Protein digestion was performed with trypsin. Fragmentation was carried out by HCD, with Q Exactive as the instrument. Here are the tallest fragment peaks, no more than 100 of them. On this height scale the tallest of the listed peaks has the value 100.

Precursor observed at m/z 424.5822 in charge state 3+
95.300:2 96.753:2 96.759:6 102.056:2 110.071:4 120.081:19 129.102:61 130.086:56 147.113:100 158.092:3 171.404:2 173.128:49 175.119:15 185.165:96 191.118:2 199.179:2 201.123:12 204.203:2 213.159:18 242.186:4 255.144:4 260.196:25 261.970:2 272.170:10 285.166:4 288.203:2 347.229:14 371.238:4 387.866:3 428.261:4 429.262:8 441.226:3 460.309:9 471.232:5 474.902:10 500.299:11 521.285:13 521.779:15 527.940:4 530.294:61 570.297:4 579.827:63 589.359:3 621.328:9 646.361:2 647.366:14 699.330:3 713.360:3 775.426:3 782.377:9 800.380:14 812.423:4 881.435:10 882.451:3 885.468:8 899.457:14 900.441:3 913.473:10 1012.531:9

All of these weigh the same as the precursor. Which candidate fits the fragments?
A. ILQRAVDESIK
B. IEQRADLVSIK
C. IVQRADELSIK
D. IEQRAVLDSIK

C

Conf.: 99%
Annotation: 102.06 -> Imm-E; 129.10 -> y1-H2O; 130.09 -> y1-NH3; 147.11 -> y1; 173.13 -> int(LS-CO); 185.17 -> a2; 201.12 -> int(LS); 213.16 -> b2; 242.19 -> y2-H2O; 260.20 -> y2; 285.17 -> int(QR); 347.23 -> y3; 460.31 -> y4; 471.23 -> int(QRAD); 521.29 -> y9-H2O^2+; 521.78 -> y9-NH3^2+; 530.29 -> y9^2+; 579.83 -> y10^2+; 589.36 -> y5; 775.43 -> y7; 812.42 -> b7; 1012.53 -> b9